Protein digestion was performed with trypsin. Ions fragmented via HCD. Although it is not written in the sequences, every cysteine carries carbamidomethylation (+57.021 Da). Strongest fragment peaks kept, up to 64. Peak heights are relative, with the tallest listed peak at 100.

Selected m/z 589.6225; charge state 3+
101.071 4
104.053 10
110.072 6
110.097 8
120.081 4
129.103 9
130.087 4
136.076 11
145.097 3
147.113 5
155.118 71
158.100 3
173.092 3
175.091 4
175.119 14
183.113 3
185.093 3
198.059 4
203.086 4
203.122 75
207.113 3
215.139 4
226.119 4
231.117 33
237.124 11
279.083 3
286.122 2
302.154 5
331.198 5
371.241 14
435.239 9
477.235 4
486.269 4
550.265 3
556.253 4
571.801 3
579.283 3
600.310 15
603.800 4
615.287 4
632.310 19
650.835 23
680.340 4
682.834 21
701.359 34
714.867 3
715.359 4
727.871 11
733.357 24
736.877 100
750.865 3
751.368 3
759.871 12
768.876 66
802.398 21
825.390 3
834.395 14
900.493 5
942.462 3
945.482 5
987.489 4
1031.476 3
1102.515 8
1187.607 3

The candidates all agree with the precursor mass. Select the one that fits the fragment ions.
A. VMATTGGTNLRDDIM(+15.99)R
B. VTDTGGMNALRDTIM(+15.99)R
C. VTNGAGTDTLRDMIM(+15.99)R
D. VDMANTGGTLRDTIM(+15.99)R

Candidate A.

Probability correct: 99%
Fragment ions: y1 at 175.119 | y3 at 435.239 | y4 at 550.265 | y10²⁺ at 603.800 | y11²⁺ at 632.310 | y12²⁺ at 682.834 | y13²⁺ at 733.357 | y14²⁺ at 768.876 | y15²⁺ at 834.395 | b2 at 231.117 | b3 at 302.154 | y3-CH4SO at 371.241 | y4-CH4SO at 486.269 | y10-CH4SO²⁺ at 571.801 | y11-CH4SO²⁺ at 600.310 | y12-CH4SO²⁺ at 650.835 | y13-CH4SO²⁺ at 701.359 | y14-CH4SO²⁺ at 736.877 | y14-H2O²⁺ at 759.871 | y15-CH4SO²⁺ at 802.398 | y15-H2O²⁺ at 825.390 | a2 at 203.122 | internal AT-CO at 145.097 | internal AT at 173.092 | internal MA-CO at 175.091 | internal MA at 203.086 | imm M at 104.053